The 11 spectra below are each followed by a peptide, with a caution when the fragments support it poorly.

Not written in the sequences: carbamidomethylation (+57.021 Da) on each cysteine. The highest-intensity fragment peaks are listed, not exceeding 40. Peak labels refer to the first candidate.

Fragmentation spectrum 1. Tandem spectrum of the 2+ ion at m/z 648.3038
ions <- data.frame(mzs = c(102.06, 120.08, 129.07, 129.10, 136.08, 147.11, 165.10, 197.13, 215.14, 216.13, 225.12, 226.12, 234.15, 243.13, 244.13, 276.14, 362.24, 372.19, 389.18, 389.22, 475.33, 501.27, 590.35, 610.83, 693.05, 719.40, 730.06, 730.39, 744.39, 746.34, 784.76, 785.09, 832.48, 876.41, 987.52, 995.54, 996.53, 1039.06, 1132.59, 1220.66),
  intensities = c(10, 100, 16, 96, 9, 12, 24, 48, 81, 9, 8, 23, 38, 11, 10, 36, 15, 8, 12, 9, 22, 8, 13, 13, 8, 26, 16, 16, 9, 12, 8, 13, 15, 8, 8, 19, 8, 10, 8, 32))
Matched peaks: 147.11 y1 +K | 234.15 y2 +S | 362.24 y3 +K | 475.33 y4 +I | 590.35 y5 +D | 719.40 y6 +E | 129.10 y1-H2O | 216.13 y2-H2O | 102.06 immonium E | 136.08 immonium Y
Putative IDs:
  (ac)-KY(ph)YEDIKSK	0.70
  (ac)-KYY(ph)EDIKSK	0.30
The peaks do not settle the modification site.

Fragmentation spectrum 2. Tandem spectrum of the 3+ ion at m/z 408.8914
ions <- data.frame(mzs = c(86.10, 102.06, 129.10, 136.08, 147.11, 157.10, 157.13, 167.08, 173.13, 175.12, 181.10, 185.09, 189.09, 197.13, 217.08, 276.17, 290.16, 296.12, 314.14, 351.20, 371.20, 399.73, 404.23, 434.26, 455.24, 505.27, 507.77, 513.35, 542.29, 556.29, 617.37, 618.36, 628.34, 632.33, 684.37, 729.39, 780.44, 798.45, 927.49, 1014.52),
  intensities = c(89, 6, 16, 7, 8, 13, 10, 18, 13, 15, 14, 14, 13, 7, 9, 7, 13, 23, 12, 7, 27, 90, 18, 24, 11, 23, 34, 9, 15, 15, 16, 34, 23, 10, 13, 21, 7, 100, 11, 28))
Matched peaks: 147.11 y1 +K | 927.49 y8 | 1014.52 y9 +S | 507.77 y9++ | 556.29 y10++ +P | 371.20 y10+++ | 129.10 y1-H2O | 455.24 y8-H2O++ | 351.20 b4-H2O | 86.10 immonium L/I
Putative IDs:
  IPSAT(ph)SSKIIK	0.50
  IPSATS(ph)SKIIK	0.20
  IPSATSS(ph)KIIK	0.15
  IPS(ph)ATSSKIIK	0.15
The peaks do not settle the modification site.

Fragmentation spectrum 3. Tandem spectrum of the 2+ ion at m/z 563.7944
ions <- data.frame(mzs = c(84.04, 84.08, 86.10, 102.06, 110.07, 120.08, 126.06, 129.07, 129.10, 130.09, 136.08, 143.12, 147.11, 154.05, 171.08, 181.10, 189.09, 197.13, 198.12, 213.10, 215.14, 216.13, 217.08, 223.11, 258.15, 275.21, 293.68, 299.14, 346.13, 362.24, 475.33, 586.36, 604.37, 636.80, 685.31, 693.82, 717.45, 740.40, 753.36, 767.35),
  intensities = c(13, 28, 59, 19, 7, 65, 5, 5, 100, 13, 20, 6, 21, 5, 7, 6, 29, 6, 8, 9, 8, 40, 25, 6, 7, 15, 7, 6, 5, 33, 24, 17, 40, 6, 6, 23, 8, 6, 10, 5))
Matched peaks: 147.11 y1 +K | 275.21 y2 +K | 475.33 y4 +SI | 604.37 y5 +E | 717.45 y6 +I | 129.10 y1-H2O | 130.09 y1-NH3 | 586.36 y5-H2O | 293.68 y5-H2O++ | 84.04 immonium E-H2O | 84.08 immonium K-NH3 | 86.10 immonium L/I | 102.06 immonium E
Putative IDs:
  (ac)-S(ph)LSIESIKK	0.55
  (ac)-SLS(ph)IESIKK	0.45
The peaks do not settle the modification site.

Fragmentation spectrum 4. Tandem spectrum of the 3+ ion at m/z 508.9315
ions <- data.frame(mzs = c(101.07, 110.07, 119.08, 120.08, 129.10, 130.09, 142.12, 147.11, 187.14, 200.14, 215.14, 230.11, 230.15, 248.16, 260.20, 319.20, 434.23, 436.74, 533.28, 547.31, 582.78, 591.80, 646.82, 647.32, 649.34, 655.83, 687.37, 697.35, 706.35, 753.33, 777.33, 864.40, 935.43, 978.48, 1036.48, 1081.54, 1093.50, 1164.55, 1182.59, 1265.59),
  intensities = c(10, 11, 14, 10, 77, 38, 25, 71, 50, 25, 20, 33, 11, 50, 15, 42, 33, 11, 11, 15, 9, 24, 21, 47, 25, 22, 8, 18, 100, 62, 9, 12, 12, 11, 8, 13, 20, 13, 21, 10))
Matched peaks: -
Putative IDs: unidentified

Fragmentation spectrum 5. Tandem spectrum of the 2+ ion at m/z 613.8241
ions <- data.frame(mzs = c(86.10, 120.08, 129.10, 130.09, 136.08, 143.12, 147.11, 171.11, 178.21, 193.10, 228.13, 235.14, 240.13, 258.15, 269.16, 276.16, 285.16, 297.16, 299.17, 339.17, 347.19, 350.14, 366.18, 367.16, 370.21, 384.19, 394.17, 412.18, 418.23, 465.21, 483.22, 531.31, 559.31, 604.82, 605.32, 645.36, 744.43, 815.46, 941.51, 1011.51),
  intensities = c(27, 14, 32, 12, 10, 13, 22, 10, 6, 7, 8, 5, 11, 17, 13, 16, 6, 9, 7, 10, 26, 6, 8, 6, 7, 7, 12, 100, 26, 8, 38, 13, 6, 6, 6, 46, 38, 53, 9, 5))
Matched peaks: -
Putative IDs: no confident match

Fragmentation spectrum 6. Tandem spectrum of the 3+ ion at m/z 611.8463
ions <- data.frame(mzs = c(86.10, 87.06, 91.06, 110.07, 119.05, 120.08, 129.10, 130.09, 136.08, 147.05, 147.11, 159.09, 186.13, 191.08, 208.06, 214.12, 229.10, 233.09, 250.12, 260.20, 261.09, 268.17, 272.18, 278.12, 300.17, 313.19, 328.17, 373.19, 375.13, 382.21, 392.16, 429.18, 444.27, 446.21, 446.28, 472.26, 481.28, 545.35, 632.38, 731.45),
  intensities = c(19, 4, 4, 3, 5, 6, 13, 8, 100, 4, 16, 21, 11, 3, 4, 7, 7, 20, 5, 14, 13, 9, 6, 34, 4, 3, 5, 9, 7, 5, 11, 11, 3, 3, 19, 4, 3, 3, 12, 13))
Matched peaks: -
Putative IDs: unassigned

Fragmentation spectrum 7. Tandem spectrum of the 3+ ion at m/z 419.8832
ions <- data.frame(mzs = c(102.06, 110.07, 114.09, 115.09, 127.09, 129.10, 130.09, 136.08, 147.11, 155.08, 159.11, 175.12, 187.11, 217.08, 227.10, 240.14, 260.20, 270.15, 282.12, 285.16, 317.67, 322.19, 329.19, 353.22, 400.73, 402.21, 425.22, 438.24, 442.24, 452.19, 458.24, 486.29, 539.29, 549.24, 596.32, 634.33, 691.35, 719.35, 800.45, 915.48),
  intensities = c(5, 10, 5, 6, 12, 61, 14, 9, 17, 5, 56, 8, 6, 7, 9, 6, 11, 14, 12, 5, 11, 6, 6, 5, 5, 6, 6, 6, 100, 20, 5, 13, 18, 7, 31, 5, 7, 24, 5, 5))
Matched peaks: -
Putative IDs: no confident match

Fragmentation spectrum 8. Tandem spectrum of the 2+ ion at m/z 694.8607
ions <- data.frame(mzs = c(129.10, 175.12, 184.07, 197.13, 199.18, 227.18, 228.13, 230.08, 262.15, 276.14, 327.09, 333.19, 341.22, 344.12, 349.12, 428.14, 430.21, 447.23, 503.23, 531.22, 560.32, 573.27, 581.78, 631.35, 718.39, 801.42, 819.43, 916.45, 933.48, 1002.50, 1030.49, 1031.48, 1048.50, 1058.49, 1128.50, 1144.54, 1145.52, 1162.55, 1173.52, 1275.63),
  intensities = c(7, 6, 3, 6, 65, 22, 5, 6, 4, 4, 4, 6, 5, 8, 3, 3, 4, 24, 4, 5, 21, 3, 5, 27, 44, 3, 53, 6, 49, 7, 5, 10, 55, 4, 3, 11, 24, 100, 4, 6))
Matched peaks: -
Putative IDs: no confident match

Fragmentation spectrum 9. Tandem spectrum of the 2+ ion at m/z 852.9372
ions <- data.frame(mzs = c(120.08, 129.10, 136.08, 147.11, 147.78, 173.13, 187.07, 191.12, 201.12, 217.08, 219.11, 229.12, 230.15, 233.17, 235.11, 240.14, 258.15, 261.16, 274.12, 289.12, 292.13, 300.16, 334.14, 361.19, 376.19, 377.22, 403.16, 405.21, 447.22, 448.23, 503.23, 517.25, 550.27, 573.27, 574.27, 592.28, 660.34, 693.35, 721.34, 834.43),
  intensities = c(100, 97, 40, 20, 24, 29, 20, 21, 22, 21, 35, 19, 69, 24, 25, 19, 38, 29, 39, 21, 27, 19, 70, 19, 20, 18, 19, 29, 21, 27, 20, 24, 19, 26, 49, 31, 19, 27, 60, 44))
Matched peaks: -
Putative IDs: not identified

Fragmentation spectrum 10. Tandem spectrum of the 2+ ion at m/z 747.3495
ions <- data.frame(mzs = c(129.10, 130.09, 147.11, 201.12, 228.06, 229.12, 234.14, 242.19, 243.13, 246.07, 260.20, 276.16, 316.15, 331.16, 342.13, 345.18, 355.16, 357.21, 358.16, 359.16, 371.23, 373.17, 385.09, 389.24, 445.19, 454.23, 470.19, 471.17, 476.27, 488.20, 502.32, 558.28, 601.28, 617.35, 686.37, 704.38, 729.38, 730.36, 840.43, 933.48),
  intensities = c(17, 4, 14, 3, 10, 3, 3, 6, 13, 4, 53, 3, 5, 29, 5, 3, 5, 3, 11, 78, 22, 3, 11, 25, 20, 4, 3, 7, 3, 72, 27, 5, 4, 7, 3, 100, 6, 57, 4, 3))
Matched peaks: 147.11 y1 +K | 260.20 y2 +L | 389.24 y3 +E | 371.23 b3 +KEL | 129.10 y1-H2O | 130.09 y1-NH3 | 242.19 y2-H2O | 730.36 b6-H3PO4
Putative IDs:
  KELT(ph)FENYELK	0.95
  KELTFENY(ph)ELK	0.05
The peaks do not settle the modification site.

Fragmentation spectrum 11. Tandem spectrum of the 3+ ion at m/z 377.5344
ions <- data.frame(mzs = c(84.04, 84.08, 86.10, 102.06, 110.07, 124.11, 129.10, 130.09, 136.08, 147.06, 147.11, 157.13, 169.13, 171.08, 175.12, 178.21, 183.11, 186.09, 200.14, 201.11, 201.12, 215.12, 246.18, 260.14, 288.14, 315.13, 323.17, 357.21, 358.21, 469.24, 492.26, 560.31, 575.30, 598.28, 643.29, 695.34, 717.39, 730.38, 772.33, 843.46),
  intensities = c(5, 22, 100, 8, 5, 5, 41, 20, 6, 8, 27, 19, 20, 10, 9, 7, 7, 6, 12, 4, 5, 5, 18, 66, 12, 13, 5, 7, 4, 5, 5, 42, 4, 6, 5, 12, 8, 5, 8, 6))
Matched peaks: 147.11 y1 +K | 246.18 y2 +V | 730.38 y5 +Y(ph)QI | 129.10 b2++ +KK | 201.12 b4++ +GS | 772.33 b6 +Y(ph)Q | 130.09 y1-NH3 | 84.04 immonium Q-NH3 | 84.08 immonium K-NH3 | 86.10 immonium L/I | 136.08 immonium Y
Putative IDs:
  KKGSY(ph)QIVK	0.90
  KKGS(ph)YQIVK	0.05
The peaks do not settle the modification site.

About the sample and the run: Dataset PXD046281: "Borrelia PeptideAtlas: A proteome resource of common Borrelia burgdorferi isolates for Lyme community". The sample under study is from Borreliella burgdorferi.